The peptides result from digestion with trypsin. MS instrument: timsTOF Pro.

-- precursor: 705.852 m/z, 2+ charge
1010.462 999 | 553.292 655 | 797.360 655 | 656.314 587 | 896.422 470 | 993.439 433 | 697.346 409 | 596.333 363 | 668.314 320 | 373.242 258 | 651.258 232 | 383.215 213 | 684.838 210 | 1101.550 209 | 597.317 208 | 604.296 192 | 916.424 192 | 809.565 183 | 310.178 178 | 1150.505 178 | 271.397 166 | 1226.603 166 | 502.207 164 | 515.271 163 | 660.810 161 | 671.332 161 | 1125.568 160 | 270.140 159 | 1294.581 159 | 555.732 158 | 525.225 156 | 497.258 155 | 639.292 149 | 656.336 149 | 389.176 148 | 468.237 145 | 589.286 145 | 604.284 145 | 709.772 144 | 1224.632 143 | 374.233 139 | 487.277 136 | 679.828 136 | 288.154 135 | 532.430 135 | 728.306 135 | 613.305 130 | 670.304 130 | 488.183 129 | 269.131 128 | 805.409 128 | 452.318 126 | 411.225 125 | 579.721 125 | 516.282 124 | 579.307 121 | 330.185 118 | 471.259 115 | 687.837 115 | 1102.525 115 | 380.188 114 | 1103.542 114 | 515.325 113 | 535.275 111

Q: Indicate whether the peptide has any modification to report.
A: None to report.

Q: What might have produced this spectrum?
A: VSTLNVEDKDYK
Certainty: 0.99

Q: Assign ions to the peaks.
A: y2 (310.178); y4 (553.292); y5 (668.314); y6 (797.360); y7 (896.422); y8 (1010.462); y10 (1224.632); y11^2 (656.314); b3 (288.154); b5 (515.271); b10 (1101.550); y4-H2O (535.275); y8-NH3 (993.439); y10-NH3^2 (604.296); y11-NH3 (1294.581); b3-H2O (270.140); b5-H2O (497.258); b6-H2O (596.333); b6-NH3 (597.317); parent-NH3^2 (697.346)

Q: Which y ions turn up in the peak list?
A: y2, y4, y5, y6, y7, y8, y10 and y11.

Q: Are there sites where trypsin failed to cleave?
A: 1, after K9.

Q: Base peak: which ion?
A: m/z 1010.462 is y8: the last 8 residues (NVEDKDYK), charge 1+.

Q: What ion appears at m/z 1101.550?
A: The ion b10 gives the peak at m/z 1101.550; it corresponds to the first 10 residues (VSTLNVEDKD), charge 1+.